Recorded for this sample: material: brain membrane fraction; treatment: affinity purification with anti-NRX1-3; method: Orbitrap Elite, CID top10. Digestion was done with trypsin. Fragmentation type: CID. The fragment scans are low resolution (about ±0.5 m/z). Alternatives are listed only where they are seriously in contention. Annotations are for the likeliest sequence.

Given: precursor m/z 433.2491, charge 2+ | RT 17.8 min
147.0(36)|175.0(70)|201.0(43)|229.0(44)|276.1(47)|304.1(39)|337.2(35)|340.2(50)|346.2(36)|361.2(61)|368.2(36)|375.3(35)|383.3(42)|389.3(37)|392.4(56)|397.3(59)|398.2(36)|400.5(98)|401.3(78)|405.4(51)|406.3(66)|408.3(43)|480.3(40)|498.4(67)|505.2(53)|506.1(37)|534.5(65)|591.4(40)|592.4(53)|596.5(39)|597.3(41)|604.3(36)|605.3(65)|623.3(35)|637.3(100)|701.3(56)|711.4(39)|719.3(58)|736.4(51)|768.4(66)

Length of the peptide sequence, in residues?
Residues: 8.

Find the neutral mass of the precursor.
864.484 Da [(m/z − 1.00728) × 2].

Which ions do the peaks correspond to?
[(147.0, "y1 +K"), (361.2, "y3 +TL"), (498.4, "y4 +H"), (597.3, "y5 +V"), (711.4, "y6 +N"), (768.4, "y7 +G"), (368.2, "b4"), (505.2, "b5 +H"), (719.3, "b7 +TL")]

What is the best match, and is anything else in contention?
PGNVHTLK (99%)

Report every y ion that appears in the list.
y1, y3, y4, y5, y6 and y7.

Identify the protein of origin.
Neurexin-2 (Nrxn2, E9Q7X7, Mus musculus), residues 1010 to 1017 (shared; other genes: 3).